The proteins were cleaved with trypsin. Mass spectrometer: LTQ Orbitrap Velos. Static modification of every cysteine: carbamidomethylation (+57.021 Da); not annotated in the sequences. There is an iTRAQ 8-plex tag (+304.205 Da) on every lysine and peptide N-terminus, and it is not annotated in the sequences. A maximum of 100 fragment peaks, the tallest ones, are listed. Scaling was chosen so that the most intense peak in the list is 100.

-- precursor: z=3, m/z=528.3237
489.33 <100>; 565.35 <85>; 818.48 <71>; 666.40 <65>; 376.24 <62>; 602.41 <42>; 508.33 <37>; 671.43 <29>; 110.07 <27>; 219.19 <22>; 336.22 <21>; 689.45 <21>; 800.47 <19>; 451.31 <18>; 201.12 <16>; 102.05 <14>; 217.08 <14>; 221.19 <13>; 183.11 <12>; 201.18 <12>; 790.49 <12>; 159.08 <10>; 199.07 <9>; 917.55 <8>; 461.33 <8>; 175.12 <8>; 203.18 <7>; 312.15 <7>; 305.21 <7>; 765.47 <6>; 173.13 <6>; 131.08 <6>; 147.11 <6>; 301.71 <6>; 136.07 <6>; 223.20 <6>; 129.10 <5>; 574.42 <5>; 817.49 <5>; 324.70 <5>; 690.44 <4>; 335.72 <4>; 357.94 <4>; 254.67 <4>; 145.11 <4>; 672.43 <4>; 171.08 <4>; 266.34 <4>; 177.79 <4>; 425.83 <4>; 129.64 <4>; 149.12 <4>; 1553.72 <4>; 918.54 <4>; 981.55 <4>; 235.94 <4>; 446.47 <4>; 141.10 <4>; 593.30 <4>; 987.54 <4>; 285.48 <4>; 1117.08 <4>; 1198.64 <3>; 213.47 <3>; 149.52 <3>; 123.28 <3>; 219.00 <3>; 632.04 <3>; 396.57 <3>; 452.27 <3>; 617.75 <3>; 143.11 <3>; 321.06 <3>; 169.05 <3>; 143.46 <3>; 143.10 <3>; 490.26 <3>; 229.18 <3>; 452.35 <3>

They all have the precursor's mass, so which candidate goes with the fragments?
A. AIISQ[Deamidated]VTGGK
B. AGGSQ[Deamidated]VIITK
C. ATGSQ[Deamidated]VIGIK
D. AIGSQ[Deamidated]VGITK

A, namely AIISQ[Deamidated]VTGGK.

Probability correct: 99%
Assigned peaks:
131.08  int. TG-CO
159.08  int. TG
183.11  int. IS-H2O
199.07  int. SQ[Deamidated]-H2O
201.12  int. IS
217.08  int. SQ[Deamidated]
254.67  y2++
305.21  tag ion
324.70  y4-H2O++
376.24  b1+
451.31  y1+
461.33  a2+
489.33  b2+
508.33  y2+
565.35  y3+
574.42  a3+
602.41  b3+
666.40  y4+
671.43  b4-H2O+
689.45  b4+
765.47  y5+
790.49  a5+
800.47  b5-H2O+
818.48  b5+
917.55  b6+
981.55  y7+